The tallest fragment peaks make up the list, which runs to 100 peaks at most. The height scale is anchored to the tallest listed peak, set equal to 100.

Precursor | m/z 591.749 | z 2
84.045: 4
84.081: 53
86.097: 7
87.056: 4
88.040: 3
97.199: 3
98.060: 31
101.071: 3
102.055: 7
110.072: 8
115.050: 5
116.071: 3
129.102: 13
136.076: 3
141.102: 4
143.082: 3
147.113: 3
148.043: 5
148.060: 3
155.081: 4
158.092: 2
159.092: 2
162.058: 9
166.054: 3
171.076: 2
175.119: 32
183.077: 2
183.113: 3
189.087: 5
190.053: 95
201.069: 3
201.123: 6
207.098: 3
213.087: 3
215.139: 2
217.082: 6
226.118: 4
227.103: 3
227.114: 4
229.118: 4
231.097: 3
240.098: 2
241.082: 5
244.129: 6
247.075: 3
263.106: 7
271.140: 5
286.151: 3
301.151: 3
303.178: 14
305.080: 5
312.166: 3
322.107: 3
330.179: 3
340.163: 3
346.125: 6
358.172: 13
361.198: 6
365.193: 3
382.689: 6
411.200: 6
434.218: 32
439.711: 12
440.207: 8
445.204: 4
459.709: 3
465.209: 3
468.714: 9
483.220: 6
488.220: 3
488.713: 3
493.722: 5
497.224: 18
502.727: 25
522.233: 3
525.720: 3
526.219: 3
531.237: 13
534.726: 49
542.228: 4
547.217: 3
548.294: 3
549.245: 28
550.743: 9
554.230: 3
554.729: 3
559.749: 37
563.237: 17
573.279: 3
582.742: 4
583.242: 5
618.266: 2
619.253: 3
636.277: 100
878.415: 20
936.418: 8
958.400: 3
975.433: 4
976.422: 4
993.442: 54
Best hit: [+42.0106]-M[+15.9949]DK[+114.0429]SDMQR (confidence 0.99)
Modifications: acetylation on the N-terminus, oxidation on M1 and a diglycine remnant of ubiquitin on K3
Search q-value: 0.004
From protein: G protein gamma domain-containing protein (gpc-2, G5ECT6)
Protein positions: 1-8
Neutral mass: 1181.483 Da
Identified fragments:
636.277 → y5
190.053 → b1
993.442 → y7
559.749 → p-CH4SO++
434.218 → y3
175.119 → y1
549.245 → y4
878.415 → y6
497.224 → y7++
303.178 → y2
358.172 → int. DK[+114.0429]
531.237 → y4-H2O
439.711 → y6++
162.058 → a1
483.220 → b3-CH4SO
305.080 → b2
241.082 → b2-CH4SO
583.242 → p-H2O++ isotope
84.045 → imm Q-NH3
976.422 → y7-NH3
975.433 → y7-H2O
582.742 → p-H2O++
445.204 → int. DK[+114.0429]S
547.217 → b3
330.179 → int. K[+114.0429]S
488.220 → y7-H2O++
488.713 → y7-NH3++
286.151 → y2-NH3
101.071 → imm Q
619.253 → y5-NH3
312.166 → int. K[+114.0429]S-H2O
247.075 → int. DM
88.040 → imm D
618.266 → y5-H2O
158.092 → y1-NH3

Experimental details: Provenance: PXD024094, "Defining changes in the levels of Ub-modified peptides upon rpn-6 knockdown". The sample was obtained from Caenorhabditis elegans. The sample: material: whole worms; genotype: wild type; time: day 5 of adulthood; extract: diGly (K-ε-GG) peptide enrichment; treatment: vector RNAi (control). The digest was prepared with trypsin. Instrument and fragmentation method: Q Exactive HF, HCD.